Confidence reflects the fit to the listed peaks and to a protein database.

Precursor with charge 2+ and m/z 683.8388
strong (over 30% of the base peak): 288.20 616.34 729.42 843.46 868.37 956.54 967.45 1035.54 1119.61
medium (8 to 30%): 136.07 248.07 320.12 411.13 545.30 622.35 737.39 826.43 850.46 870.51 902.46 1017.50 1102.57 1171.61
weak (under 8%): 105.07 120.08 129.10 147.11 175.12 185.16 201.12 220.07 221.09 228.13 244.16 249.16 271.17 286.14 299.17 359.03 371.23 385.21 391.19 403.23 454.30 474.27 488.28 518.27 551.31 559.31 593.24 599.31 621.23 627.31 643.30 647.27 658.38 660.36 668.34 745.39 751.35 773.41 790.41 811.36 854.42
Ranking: {"SC(+57.02)YLNLAAADLR": "confident"}
Modified residues: carbamidomethylation on C2
Precursor mass error: -5.9 ppm
Intensity explained: 60%
Bonds covered: 10 of 11
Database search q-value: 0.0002
Stretches of unproven order: S1-C2
Ion assignments:
843.46 y8
1119.61 y10
956.54 y9
616.34 y6
729.42 y7
288.20 y2
545.30 y5
248.07 b2
136.07 imm. Y
411.13 b3
826.43 y8-NH3
175.12 y1
621.23 b5-NH3
474.27 y4
403.23 y3
391.19 internal YLN
599.31 y6-NH3
220.07 a2
228.13 internal LN
271.17 y2-NH3
299.17 internal NLA

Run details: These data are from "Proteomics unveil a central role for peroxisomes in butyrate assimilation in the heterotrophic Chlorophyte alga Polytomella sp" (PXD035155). The sample originates from Polytomella sp. SAG 198.80. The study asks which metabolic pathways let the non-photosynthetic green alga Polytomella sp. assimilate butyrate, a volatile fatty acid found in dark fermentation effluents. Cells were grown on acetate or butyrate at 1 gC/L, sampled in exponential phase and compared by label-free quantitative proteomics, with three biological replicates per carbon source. Conditions of this sample: strain: SAG 198.80; material: cells; medium: HAP medium with acetate (1 gC/L); time: exponential growth phase. The sample was digested using trypsin. MS used: Q Exactive HF.